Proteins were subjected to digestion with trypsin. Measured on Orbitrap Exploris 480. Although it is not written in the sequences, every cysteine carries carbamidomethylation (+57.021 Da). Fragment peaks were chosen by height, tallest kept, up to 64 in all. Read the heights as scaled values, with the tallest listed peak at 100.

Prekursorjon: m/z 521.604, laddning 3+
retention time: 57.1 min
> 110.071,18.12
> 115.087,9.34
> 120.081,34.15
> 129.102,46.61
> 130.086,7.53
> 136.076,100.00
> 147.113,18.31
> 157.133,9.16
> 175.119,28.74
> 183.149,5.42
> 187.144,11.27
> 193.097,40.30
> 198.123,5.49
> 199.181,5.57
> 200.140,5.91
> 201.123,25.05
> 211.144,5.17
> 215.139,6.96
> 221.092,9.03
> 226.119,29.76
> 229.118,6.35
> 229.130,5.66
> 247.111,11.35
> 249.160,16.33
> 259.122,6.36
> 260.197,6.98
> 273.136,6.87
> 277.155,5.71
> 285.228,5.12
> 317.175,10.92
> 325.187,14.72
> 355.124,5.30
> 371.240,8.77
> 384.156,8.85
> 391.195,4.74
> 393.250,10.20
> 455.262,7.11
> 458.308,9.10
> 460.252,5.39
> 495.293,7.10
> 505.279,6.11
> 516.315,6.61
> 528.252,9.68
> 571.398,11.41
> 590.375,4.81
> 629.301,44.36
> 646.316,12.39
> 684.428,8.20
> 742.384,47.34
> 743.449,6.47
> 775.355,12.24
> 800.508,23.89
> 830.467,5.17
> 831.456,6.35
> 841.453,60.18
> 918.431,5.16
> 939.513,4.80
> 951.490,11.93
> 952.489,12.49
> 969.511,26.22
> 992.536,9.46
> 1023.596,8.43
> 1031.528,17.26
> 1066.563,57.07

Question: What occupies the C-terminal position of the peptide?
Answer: The residue is arginine (R).

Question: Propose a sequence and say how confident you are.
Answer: GYYLPQVITHSER, probability 99%

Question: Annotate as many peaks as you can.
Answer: 110.071 imm(H), 136.076 imm(Y), 175.119 y1, 183.149 int LP-CO, 187.144 int IT-CO, 193.097 a2, 198.123 int PQ-CO, 211.144 int LP, 215.139 int IT, 221.092 b2, 226.119 int PQ, 249.160 int YL-CO, 277.155 int YL, 325.187 int PQV, 384.156 b3, 391.195 y3, 528.252 y4, 629.301 y5, 742.384 y6, 841.453 y7, 952.489 y8-NH3, 969.511 y8, 1066.563 y9

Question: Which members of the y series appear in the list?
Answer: y1, y3, y4, y5, y6, y7, y8 and y9.